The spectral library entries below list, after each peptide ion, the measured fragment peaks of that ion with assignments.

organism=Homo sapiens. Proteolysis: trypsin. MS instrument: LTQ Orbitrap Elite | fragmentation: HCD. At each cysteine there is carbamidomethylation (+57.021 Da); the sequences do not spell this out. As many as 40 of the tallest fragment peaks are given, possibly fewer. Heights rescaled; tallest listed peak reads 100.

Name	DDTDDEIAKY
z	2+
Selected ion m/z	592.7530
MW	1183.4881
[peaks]
[120.081,13]
[129.102,100]
[130.065,6]
[130.086,5]
[136.075,31] = Imm-Y
[159.077,5]
[159.113,6]
[165.055,11]
[182.081,18] = y1
[185.056,50]
[189.086,6] = internal-DT-CO
[199.071,5] = internal-DT-H2O
[200.140,27] = internal-AK
[203.067,34] = a2
[215.139,5]
[217.082,13] = internal-DT
[219.079,10]
[231.061,42] = b2
[245.077,9] = internal-DE
[286.103,6]
[293.149,5] = y2-NH3
[310.176,37] = y2
[314.096,9] = b3-H2O
[332.110,16] = b3
[358.162,7] = internal-DEI
[360.105,18] = internal-DDE
[381.214,24] = y3
[443.140,5]
[447.134,5] = b4
[461.151,13] = internal-TDDE
[494.294,8] = y4
[544.145,5] = b5-H2O
[574.236,5]
[623.346,7] = y5
[673.194,13] = b6-H2O
[691.204,8] = b6
[738.366,15] = y6
[853.397,21] = y7
[954.442,12] = y8
[998.440,6]
$$$$
How sure: 99%

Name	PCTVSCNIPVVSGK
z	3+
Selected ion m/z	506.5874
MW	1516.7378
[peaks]
[120.080,8]
[129.102,7] = y1-H2O
[133.043,15] = Imm-C(cam)
[136.075,5]
[147.113,6] = y1
[169.133,18] = internal-PV-CO
[197.128,24] = internal-PV
[200.139,3]
[204.134,10] = y2
[215.610,10]
[258.090,10] = b2
[273.123,5]
[275.080,5] = internal-CN
[291.166,35] = y3
[293.682,19] = y6^2+
[296.197,8] = internal-PVV
[298.628,4]
[341.127,7] = b3-H2O
[341.181,3]
[343.142,5]
[344.135,4]
[359.138,8] = b3
[362.110,4] = internal-SCN
[383.227,7] = internal-PVVS
[390.235,29] = y4
[430.212,3] = a4
[440.190,7] = b4-H2O
[458.203,18] = b4
[489.304,12] = y5
[527.227,10] = b5-H2O
[545.239,13] = b5
[586.355,100] = y6
[596.246,6]
[614.258,5]
[687.254,6] = b6-H2O
[705.262,5] = b6
[710.288,4]
[801.300,6] = b7-H2O
[802.289,6] = b7-NH3
[819.314,13] = b7
$$$$
How sure: 99%

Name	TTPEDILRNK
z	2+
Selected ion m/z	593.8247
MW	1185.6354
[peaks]
[120.080,3]
[129.102,9] = y1-H2O
[130.086,24] = y1-NH3
[147.113,3] = y1
[157.097,10]
[159.077,2]
[175.108,33] = a2
[187.071,2]
[199.108,16] = internal-TP
[203.103,16] = b2
[227.103,13] = internal-PE
[261.156,3] = y2
[342.129,13] = internal-PED
[417.257,5] = y3
[427.217,3]
[428.729,5]
[444.251,3] = y7^2+
[455.212,4] = internal-PEDI
[474.762,4]
[483.768,4] = y8-H2O^2+
[484.268,9] = y8-NH3^2+
[492.777,100] = y8^2+
[515.331,2]
[530.342,12] = y4
[543.298,4] = y9^2+
[554.292,2]
[562.808,6]
[630.353,3]
[643.425,17] = y5
[724.400,4] = internal-PEDILR
[741.432,5] = y6-NH3
[758.450,33] = y6
[772.455,2]
[838.431,3]
[856.455,9]
[869.483,3] = y7-H2O
[870.464,3] = y7-NH3
[887.494,23] = y7
[967.519,4] = y8-NH3
[984.547,59] = y8
$$$$
How sure: 99%

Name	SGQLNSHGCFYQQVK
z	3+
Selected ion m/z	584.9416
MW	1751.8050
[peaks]
[120.080,45] = Imm-F
[129.066,12]
[129.102,28] = y1-H2O
[130.086,30] = y1-NH3
[136.076,43] = Imm-Y
[145.061,100] = b2
[147.113,52] = y1
[162.087,34]
[169.061,14]
[186.087,30] = internal-GQ
[197.128,17]
[225.098,15] = internal-SH
[246.181,30] = y2
[273.119,47] = b3
[356.227,11] = y3-H2O
[357.213,16] = y3-NH3
[374.238,18] = y3
[485.274,19] = y4-NH3
[502.298,21] = y4
[530.921,13]
[531.251,21]
[627.288,26] = y10^2+
[665.364,37] = y5
[667.287,12]
[675.800,24] = y11-NH3^2+
[684.312,36] = y11^2+
[726.322,12]
[740.854,52] = y12^2+
[780.309,12]
[796.370,26] = y13-NH3^2+
[801.389,18]
[812.435,26] = y6
[816.350,13]
[824.885,11] = y14-NH3^2+
[833.387,14] = y14^2+
[972.455,19] = y7
[1029.482,79] = y8
[1107.467,14]
[1166.541,17] = y9
[1235.526,12]
$$$$
How sure: 99%